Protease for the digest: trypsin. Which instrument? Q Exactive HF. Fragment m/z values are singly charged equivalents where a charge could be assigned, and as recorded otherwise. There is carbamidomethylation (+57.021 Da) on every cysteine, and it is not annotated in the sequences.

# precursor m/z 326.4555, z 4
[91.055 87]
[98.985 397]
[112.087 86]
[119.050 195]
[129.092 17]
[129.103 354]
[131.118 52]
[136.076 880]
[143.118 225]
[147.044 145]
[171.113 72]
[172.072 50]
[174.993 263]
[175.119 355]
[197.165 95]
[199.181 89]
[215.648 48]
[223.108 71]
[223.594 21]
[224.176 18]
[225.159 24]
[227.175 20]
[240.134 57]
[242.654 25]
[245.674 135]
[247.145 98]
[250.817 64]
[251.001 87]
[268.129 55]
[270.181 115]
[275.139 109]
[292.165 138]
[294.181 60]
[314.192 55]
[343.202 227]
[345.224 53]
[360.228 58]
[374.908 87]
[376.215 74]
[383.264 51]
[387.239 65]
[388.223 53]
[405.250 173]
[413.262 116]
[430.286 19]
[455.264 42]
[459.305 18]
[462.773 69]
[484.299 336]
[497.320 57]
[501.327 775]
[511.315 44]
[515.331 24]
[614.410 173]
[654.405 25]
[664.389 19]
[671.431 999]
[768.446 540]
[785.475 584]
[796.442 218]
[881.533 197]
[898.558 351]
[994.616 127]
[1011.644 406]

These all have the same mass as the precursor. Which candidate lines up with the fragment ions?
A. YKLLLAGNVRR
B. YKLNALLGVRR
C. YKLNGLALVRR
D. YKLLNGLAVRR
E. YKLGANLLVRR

Candidate D: YKLLNGLAVRR.

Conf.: 99%
What each peak is: {"y(6)": 671.431, "immonium Y": 136.076, "y(4)": 501.327, "y(7)": 785.475, "y(7)-NH3": 768.446, "y(9)": 1011.644, "y(1)": 175.119, "y(8)": 898.558, "y(4)-NH3": 484.299, "GL-CO internal": 143.118, "y(8)-NH3": 881.533, "y(5)": 614.410, "b(3)": 405.250, "b(2)": 292.165, "y(9)-NH3": 994.616, "y(3)-NH3": 413.262, "b(2)-NH3": 275.139, "LL-CO internal": 199.181, "immonium R-NH3": 112.087, "GL internal": 171.113, "b(3)-H2O": 387.239, "y(2)-NH3": 314.192, "b(3)-NH3": 388.223, "NG internal": 172.072, "y(3) 2+": 215.648, "y(6)-NH3": 654.405, "y(4)-NH3 2+": 242.654, "LL internal": 227.175, "y(3)": 430.286}